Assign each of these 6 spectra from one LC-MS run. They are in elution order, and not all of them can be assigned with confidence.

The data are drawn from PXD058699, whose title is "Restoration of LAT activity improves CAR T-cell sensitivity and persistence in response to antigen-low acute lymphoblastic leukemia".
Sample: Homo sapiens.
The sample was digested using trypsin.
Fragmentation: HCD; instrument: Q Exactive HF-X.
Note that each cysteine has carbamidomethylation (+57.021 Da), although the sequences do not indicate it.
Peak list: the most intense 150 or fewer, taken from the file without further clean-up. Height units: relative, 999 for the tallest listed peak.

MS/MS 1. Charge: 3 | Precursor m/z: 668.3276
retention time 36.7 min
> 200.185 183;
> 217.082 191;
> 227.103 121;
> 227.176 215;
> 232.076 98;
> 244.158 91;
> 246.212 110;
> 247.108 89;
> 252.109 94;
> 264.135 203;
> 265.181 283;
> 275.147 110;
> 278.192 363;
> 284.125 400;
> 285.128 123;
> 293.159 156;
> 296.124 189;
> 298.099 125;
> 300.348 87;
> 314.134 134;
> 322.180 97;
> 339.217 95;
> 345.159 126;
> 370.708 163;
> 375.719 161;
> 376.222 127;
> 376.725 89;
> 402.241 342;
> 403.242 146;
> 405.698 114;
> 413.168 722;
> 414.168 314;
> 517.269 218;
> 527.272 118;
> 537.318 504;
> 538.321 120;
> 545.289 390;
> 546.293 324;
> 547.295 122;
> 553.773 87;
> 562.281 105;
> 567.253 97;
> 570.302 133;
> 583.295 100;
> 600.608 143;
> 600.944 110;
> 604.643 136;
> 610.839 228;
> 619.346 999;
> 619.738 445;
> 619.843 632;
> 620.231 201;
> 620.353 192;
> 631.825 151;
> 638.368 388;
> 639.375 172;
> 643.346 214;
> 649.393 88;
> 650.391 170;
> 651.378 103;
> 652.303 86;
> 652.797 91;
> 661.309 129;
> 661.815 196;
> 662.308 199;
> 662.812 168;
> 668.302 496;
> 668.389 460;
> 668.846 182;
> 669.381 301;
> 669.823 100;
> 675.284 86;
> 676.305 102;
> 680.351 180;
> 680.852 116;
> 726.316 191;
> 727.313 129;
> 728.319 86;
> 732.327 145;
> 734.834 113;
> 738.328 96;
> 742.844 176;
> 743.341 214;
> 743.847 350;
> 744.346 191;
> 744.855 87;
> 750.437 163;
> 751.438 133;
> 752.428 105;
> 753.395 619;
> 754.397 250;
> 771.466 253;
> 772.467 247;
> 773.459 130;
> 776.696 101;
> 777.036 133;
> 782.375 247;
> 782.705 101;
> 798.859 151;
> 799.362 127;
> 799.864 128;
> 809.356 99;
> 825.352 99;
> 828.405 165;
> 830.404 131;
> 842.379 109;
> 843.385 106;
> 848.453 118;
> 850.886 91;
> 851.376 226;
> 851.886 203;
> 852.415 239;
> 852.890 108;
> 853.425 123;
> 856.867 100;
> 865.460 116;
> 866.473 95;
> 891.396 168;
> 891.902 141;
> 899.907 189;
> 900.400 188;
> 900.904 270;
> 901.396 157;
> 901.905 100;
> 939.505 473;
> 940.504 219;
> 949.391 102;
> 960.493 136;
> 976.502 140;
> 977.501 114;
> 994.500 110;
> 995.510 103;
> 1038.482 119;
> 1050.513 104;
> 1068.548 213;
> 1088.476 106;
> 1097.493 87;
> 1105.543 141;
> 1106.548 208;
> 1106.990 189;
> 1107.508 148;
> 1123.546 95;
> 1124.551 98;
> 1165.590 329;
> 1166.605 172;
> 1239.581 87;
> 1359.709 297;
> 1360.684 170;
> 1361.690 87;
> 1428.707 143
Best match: IACK[Label:2H(4)]S[Phospho]PPPESVDTPTSTK[Label:2H(4)]
Confidence: 99%
Next best: -
Calculated monoisotopic mass: 2001.9570 Da | Precursor error: +2.0 ppm | Bonds covered: 10 of 17 | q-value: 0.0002
Assignments: 314.134 b5-NH3++; 322.180 b6-H3PO4++; 339.217 y3; 345.159 b3; 370.708 b7-H3PO4++; 527.272 b10-H3PO4++; 537.318 y5; 538.321 y5 iso1; 567.253 b10-H2O++; 583.295 y11++; 631.825 y12++; 638.368 y6; 639.375 y6 iso1; 643.346 b6-H3PO4; 680.351 y13++; 680.852 y13++ iso1; 753.395 y7; 754.397 y7 iso1; 939.505 y9; 940.504 y9 iso1; 1050.513 y10-H2O; 1068.548 y10; 1165.590 y11; 1359.709 y13; 1428.707 y14-H3PO4

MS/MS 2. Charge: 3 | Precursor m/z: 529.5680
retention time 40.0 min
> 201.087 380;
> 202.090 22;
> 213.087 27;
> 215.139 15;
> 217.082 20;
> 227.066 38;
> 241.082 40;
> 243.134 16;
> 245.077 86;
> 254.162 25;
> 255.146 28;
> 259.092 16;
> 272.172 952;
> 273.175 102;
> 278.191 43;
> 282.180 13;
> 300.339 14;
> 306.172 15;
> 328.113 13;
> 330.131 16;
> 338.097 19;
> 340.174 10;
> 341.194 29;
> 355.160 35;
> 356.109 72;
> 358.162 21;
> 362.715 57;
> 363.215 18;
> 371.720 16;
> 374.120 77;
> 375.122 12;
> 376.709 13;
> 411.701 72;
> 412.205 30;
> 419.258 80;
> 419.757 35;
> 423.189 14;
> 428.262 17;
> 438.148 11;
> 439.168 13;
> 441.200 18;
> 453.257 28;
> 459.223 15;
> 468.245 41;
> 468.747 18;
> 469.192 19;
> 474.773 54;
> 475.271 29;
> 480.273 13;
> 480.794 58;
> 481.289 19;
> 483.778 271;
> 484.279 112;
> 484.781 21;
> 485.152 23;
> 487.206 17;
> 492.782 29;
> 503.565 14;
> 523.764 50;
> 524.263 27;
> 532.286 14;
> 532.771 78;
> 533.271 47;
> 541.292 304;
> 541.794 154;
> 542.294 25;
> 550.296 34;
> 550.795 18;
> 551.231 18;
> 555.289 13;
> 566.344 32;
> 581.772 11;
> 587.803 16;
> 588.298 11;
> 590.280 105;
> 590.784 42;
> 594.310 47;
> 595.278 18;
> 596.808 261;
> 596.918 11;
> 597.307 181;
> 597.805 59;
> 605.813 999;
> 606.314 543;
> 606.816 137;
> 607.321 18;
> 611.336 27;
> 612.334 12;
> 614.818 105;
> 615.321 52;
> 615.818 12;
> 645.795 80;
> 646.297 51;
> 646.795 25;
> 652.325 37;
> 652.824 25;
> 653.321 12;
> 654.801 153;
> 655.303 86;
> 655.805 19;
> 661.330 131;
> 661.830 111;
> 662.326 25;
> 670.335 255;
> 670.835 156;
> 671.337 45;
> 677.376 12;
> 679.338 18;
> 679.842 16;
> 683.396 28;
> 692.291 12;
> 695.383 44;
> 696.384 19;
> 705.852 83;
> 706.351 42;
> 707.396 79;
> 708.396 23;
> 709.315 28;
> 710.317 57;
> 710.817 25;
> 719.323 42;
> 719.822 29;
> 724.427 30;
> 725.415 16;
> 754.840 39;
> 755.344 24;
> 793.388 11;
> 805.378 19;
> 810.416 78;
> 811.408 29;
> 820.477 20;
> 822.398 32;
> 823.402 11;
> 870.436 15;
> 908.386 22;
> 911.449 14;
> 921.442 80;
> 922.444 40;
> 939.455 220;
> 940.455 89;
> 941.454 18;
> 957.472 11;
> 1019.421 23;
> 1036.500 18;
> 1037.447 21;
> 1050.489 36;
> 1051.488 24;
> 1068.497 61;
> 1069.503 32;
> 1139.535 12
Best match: no peptide assigned

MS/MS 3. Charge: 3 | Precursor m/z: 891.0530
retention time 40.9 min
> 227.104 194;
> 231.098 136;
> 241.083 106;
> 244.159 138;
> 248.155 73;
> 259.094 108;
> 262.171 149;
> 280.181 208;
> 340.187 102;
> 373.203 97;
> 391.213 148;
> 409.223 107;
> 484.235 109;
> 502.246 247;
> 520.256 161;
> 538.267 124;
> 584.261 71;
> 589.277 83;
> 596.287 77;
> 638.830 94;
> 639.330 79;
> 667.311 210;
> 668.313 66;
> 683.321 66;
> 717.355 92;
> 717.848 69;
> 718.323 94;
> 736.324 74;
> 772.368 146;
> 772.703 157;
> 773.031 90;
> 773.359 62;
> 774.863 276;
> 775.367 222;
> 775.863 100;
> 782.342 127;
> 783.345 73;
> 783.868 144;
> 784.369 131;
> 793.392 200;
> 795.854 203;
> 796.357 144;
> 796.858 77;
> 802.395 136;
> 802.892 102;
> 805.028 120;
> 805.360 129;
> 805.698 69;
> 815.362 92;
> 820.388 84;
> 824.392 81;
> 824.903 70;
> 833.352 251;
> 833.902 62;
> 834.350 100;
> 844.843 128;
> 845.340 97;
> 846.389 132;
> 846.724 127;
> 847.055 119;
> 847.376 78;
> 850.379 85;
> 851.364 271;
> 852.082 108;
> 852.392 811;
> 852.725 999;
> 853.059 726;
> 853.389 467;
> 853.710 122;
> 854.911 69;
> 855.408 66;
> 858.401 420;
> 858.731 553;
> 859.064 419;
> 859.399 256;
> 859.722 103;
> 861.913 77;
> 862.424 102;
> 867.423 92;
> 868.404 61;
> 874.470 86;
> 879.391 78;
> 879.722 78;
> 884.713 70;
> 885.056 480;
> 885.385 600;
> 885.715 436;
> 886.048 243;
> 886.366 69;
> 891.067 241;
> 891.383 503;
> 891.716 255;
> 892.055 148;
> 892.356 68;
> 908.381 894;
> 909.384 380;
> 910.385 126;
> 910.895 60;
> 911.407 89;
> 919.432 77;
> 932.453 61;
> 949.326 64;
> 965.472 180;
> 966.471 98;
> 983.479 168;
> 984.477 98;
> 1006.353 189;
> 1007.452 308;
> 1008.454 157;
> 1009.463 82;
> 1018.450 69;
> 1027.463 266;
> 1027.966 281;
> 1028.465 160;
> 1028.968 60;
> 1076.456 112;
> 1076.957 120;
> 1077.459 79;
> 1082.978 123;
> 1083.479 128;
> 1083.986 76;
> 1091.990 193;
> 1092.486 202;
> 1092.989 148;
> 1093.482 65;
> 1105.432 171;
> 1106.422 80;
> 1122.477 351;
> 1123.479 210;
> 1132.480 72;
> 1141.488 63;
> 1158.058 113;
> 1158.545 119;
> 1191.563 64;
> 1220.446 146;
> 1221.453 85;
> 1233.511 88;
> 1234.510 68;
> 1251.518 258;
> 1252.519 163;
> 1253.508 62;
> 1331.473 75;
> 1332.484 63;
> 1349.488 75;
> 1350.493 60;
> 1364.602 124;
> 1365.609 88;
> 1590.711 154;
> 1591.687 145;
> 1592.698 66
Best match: EEK[Label:2H(4)]ESEDK[Label:2H(4)]PEIEDVGS[Phospho]DEEEEK[Label:2H(4)]
Confidence: 99%
Next best: -
Calculated monoisotopic mass: 2670.1346 Da | Precursor error: +1.0 ppm | Bonds covered: 16 of 21 | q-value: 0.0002
Assignments: 227.104 int(PE); 231.098 a2; 241.083 b2-H2O; 248.155 int(DK[Label:2H(4)]); 259.094 b2; 262.171 y2-H2O; 280.181 y2; 340.187 int(PEI); 373.203 b3-H2O; 391.213 b3; 409.223 y3; 502.246 b4-H2O; 520.256 b4; 538.267 y4; 584.261 int(PEIED); 589.277 b5-H2O; 596.287 b10-H2O++; 667.311 y5; 668.313 y5 iso1; 717.355 b12-H2O++; 717.848 b12-NH3++; 718.323 b6-H2O; 736.324 b6; 774.863 b13-H2O++; 775.367 b13-H2O++ iso1; 775.863 b13-H2O++ iso2; 782.342 y6; 783.345 y6 iso1; 783.868 b13++; 784.369 b13++ iso1; 795.854 y14-H3PO4++; 796.357 y14-H3PO4++ iso1; 796.858 y14-H3PO4++ iso2; 805.028 y20+++; 805.360 y20+++ iso1; 805.698 y20+++ iso2; 824.392 b14-H2O++; 833.352 b7-H2O; 834.350 b7-H2O iso1; 844.843 y14++; 845.340 y14++ iso1; 851.364 b7; 858.401 precursor-H3PO4+++; 858.731 precursor-H3PO4+++ iso1; 859.064 precursor-H3PO4+++ iso2; 859.399 precursor-H3PO4+++ iso3; 861.913 b15++; 885.056 precursor-H2O+++; 885.385 precursor-H2O+++ iso1; 885.715 precursor-H2O+++ iso2; 886.048 precursor-H2O+++ iso3; 908.381 y8-H3PO4; 909.384 y8-H3PO4 iso1; 910.385 y8-H3PO4 iso2; 919.432 y16-H3PO4++; 949.326 y7; 965.472 b8-H2O; 966.471 b8-H2O iso1; 983.479 b8; 984.477 b8 iso1; 1006.353 y8; 1007.452 y9-H3PO4; 1008.454 y9-H3PO4 iso1; 1009.463 y9-H3PO4 iso2; 1018.450 b18-H3PO4++; 1027.463 y18-H3PO4++; 1027.966 y18-H3PO4++ iso1; 1028.465 y18-H3PO4++ iso2; 1028.968 y18-H3PO4++ iso3; 1076.456 y18++; 1076.957 y18++ iso1; 1077.459 y18++ iso2; 1082.978 b19-H3PO4++; 1083.479 b19-H3PO4++ iso1; 1083.986 b19-H3PO4++ iso2; 1091.990 y19-H3PO4++; 1092.486 y19-H3PO4++ iso1; 1092.989 y19-H3PO4++ iso2; 1093.482 y19-H3PO4++ iso3; 1105.432 y9; 1122.477 y10-H3PO4; 1123.479 y10-H3PO4 iso1; 1132.480 y19-NH3++; 1158.058 y20-H3PO4++; 1191.563 b10-H2O; 1220.446 y10; 1221.453 y10 iso1; 1251.518 y11-H3PO4; 1252.519 y11-H3PO4 iso1; 1331.473 y11-H2O; 1332.484 y11-H2O iso1; 1349.488 y11; 1350.493 y11 iso1; 1364.602 y12-H3PO4; 1365.609 y12-H3PO4 iso1; 1590.711 y14-H3PO4

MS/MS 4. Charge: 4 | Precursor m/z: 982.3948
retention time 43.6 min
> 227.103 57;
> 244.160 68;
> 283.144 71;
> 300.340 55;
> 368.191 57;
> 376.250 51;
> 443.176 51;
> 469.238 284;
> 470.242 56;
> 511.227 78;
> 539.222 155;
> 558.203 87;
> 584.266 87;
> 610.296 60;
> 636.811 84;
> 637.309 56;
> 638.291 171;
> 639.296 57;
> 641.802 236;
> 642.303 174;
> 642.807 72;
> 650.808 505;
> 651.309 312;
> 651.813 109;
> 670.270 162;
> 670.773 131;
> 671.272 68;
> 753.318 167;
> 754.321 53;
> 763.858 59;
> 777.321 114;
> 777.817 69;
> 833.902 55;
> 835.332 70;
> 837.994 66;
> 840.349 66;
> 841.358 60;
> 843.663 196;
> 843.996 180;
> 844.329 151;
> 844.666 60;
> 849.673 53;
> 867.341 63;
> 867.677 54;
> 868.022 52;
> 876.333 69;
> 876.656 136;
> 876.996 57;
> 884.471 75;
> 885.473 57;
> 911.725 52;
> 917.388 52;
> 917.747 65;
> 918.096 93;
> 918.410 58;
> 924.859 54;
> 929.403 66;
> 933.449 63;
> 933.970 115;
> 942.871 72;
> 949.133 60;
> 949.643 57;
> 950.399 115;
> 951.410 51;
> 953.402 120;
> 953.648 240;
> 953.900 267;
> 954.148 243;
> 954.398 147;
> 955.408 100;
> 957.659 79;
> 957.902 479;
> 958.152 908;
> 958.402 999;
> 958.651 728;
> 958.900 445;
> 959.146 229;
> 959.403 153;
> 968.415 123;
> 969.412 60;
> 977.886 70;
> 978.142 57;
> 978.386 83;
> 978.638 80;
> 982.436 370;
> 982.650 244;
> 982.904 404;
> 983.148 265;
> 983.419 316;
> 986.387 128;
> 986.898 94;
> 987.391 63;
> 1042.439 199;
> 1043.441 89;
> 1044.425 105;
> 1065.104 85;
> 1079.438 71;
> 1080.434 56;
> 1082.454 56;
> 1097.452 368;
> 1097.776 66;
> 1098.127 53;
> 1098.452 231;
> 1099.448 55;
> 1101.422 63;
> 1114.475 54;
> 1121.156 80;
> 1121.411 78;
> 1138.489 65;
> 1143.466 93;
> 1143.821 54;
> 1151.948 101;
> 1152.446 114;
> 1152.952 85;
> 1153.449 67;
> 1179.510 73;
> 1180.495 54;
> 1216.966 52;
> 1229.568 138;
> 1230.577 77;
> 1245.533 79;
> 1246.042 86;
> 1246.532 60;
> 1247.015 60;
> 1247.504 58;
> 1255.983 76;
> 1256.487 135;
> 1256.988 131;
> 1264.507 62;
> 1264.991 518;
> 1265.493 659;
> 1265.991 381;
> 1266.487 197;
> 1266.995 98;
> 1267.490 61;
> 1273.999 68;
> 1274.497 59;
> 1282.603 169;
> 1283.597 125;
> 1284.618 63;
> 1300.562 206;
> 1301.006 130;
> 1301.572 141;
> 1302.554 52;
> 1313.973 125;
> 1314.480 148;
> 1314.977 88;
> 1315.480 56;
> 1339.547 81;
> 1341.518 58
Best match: GSQEHVDSQEK[Label:2H(4)]APETDDSFS[Phospho]DVDCHSNQEDTGCK[Label:2H(4)]
Confidence: 65%
Next best: GSQEHVDSQEK[Label:2H(4)]APETDDS[Phospho]FSDVDCHSNQEDTGCK[Label:2H(4)] 30%
Positional isomers that this scan does not fully resolve.
Assignments (first sequence): 227.103 int(PE); 368.191 y3; 443.176 int(PETD); 469.238 y4; 470.242 y4 iso1; 511.227 a5; 539.222 b5; 558.203 int(PETDD); 584.266 y5; 610.296 a6; 638.291 b6; 639.296 b6 iso1; 641.802 b12-H2O++; 642.303 b12-H2O++ iso1; 642.807 b12-H2O++ iso2; 650.808 b12++; 651.309 b12++ iso1; 651.813 b12++ iso2; 670.270 y11++; 670.773 y11++ iso1; 671.272 y11++ iso2; 753.318 b7; 754.321 b7 iso1; 763.858 b14++; 777.321 y13++; 777.817 y13++ iso1; 840.349 b8; 841.358 b8 iso1; 876.333 y22+++; 929.403 b17++; 942.871 y16-H3PO4++; 950.399 b9-H2O; 951.410 b9-H2O iso1; 957.902 precursor-H3PO4++++; 958.152 precursor-H3PO4++++ iso1; 958.402 precursor-H3PO4++++ iso2; 958.651 precursor-H3PO4++++ iso3; 968.415 b9; 969.412 b9 iso1; 977.886 precursor-H2O++++; 978.142 precursor-NH3++++; 978.386 precursor-NH3++++ iso1; 978.638 precursor-NH3++++ iso2; 986.387 y17-H3PO4++; 986.898 y17-H3PO4++ iso1; 987.391 y17-H3PO4++ iso2; 1042.439 y9; 1043.441 y9 iso1; 1079.438 b10-H2O; 1080.434 b10-H2O iso1; 1097.452 b10; 1098.452 b10 iso1; 1099.448 b10 iso2; 1101.422 y19-H3PO4++; 1138.489 b21-H3PO4++; 1151.948 y20-H3PO4++; 1152.446 y20-H3PO4++ iso1; 1152.952 y20-H3PO4++ iso2; 1153.449 y20-H3PO4++ iso3; 1179.510 y10; 1229.568 b11; 1230.577 b11 iso1; 1245.533 b23-H3PO4++; 1246.042 b23-H3PO4++ iso1; 1264.991 y22-H3PO4++; 1265.493 y22-H3PO4++ iso1; 1265.991 y22-H3PO4++ iso2; 1266.487 y22-H3PO4++ iso3; 1282.603 b12-H2O; 1283.597 b12-H2O iso1; 1313.973 y22++; 1314.480 y22++ iso1; 1314.977 y22++ iso2; 1315.480 y22++ iso3; 1339.547 y11

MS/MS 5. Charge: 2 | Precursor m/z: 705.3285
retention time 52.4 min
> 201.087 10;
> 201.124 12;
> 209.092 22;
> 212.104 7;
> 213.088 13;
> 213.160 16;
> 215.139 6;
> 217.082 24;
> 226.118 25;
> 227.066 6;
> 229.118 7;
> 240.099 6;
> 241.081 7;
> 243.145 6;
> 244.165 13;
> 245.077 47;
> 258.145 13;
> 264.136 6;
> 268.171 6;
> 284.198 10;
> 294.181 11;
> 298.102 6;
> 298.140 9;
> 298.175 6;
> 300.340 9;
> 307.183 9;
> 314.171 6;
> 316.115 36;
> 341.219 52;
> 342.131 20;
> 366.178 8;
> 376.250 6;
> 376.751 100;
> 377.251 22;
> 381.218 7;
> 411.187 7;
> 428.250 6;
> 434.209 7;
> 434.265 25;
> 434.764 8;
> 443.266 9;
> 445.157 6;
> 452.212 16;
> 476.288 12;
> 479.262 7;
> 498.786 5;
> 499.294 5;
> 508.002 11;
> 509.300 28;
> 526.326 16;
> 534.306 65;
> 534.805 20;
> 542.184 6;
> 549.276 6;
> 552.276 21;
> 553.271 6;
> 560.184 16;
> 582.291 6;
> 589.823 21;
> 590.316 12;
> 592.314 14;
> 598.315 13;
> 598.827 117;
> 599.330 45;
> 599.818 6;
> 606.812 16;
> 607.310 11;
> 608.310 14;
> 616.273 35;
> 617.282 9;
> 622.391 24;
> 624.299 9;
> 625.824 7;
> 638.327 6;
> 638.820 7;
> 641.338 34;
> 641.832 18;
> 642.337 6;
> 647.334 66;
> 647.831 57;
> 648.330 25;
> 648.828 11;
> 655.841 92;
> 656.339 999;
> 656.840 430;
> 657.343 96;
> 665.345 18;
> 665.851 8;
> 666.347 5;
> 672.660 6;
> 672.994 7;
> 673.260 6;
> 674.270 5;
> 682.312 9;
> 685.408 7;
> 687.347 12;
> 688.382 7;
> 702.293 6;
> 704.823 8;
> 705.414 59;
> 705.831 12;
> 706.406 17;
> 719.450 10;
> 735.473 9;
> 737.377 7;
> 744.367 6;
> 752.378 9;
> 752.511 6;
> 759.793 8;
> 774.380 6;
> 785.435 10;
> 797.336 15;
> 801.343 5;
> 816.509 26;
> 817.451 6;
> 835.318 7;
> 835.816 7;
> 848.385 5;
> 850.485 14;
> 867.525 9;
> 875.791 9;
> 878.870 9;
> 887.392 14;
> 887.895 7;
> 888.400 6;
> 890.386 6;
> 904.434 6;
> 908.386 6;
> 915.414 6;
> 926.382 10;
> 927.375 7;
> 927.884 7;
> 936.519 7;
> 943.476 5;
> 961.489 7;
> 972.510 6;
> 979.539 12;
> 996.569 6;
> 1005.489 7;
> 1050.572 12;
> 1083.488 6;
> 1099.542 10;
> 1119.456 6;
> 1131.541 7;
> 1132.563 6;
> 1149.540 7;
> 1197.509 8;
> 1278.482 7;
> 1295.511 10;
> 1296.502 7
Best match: DEAEDLLGR[Label:13C(6)]GS[Phospho]R[Label:13C(6)]
Confidence: 99%
Next best: -
Calculated monoisotopic mass: 1408.6386 Da | Precursor error: +2.7 ppm | Bonds covered: 7 of 11 | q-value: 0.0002
Assignments: 201.087 int(EA); 201.124 int(DL-CO); 217.082 a2; 227.066 b2-H2O; 229.118 int(DL); 245.077 b2; 284.198 int(LLG); 298.102 b3-H2O; 307.183 y3-H3PO4; 316.115 b3; 376.751 y7-H3PO4++; 377.251 y7-H3PO4++ iso1; 434.265 y8-H3PO4++; 434.764 y8-H3PO4++ iso1; 445.157 b4; 498.786 y9-H3PO4++; 526.326 y5-H3PO4; 534.306 y10-H3PO4++; 534.805 y10-H3PO4++ iso1; 549.276 y4-H2O; 560.184 b5; 598.827 y11-H3PO4++; 599.330 y11-H3PO4++ iso1; 624.299 y5; 638.820 y11-H2O++; 656.339 precursor-H3PO4++; 656.840 precursor-H3PO4++ iso1; 657.343 precursor-H3PO4++ iso2; 673.260 b6; 737.377 y6; 850.485 y7; 867.525 y8-H3PO4; 996.569 y9-H3PO4; 1005.489 b9; 1131.541 b11-H3PO4

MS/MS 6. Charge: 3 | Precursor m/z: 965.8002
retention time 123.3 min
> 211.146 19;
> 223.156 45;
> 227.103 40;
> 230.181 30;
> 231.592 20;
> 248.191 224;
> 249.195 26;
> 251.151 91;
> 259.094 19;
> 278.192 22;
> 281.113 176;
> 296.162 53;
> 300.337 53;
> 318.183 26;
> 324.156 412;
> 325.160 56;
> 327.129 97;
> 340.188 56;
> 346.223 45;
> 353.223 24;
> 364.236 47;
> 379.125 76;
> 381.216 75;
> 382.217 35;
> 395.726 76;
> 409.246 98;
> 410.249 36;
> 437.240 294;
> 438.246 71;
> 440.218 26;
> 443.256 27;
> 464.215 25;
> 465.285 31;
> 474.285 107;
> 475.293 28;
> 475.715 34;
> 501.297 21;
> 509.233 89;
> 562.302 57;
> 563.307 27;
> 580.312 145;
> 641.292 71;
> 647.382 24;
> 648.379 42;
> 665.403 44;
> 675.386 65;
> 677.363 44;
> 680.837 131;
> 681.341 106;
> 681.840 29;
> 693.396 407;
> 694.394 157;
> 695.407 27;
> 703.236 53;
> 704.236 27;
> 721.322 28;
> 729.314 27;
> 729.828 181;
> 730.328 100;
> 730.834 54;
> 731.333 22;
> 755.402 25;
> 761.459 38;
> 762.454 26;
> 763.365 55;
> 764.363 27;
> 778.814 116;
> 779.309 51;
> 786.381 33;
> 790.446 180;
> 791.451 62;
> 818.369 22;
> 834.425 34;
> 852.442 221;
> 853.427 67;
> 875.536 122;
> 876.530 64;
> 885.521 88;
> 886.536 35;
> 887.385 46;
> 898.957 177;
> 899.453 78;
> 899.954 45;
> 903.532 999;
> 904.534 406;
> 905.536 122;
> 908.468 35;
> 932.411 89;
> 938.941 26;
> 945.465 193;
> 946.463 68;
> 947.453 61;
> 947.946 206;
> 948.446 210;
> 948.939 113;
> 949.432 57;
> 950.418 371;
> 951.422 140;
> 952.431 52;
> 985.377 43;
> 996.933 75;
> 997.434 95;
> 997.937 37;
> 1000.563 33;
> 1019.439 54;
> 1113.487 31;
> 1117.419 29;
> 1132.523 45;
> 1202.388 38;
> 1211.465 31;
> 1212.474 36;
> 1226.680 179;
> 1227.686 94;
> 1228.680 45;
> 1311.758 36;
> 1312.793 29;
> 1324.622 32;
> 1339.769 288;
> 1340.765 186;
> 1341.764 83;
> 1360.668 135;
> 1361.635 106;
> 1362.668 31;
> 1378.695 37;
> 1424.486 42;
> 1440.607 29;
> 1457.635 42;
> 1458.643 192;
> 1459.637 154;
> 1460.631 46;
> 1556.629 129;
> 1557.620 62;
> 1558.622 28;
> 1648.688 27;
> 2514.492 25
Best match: HLLTDLPLPPELPGGDLS[Phospho]PPDS[Phospho]PEPK[Label:2H(4)]
Confidence: 99%
Next best: -
Calculated monoisotopic mass: 2894.3694 Da | Precursor error: +3.2 ppm | Bonds covered: 14 of 25 | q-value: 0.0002
Assignments: 211.146 int(LP); 223.156 a2; 227.103 int(PE); 230.181 y2-H2O; 248.191 y2; 249.195 y2 iso1; 251.151 b2; 324.156 int(PPE); 325.160 int(PPE) iso1; 327.129 int(PGGD); 340.188 int(PEL); 346.223 b3-H2O; 364.236 b3; 395.726 b7++; 437.240 int(LPPE); 438.246 int(LPPE) iso1; 440.218 int(PGGDL); 465.285 b4; 474.285 y4; 475.293 y4 iso1; 475.715 y8++; 562.302 b5-H2O; 563.307 b5-H2O iso1; 580.312 b5; 641.292 y5; 647.382 int(PLPPEL); 665.403 a6; 675.386 b6-H2O; 693.396 b6; 694.394 b6 iso1; 703.236 int(PPDS[Phospho]PE); 704.236 int(PPDS[Phospho]PE) iso1; 729.828 y14-H3PO4++; 730.328 y14-H3PO4++ iso1; 730.834 y14-H3PO4++ iso2; 731.333 y14-H3PO4++ iso3; 762.454 a7; 778.814 y14++; 779.309 y14++ iso1; 790.446 b7; 791.451 b7 iso1; 852.442 y8-H3PO4; 875.536 a8; 885.521 b8-H2O; 903.532 b8; 904.534 b8 iso1; 905.536 b8 iso2; 932.411 y8-H2O; 947.946 y18-H3PO4++; 948.446 y18-H3PO4++ iso1; 948.939 y18-H3PO4++ iso2; 950.418 y8; 951.422 y8 iso1; 952.431 y8 iso2; 996.933 y18++; 997.434 y18++ iso1; 997.937 y18++ iso2; 1019.439 y9-H3PO4; 1117.419 y9; 1132.523 y10-H3PO4; 1226.680 b11; 1227.686 b11 iso1; 1228.680 b11 iso2; 1339.769 b12; 1340.765 b12 iso1; 1341.764 b12 iso2; 1458.643 y14-H3PO4; 1459.637 y14-H3PO4 iso1; 1460.631 y14-H3PO4 iso2; 1556.629 y14; 1557.620 y14 iso1; 1558.622 y14 iso2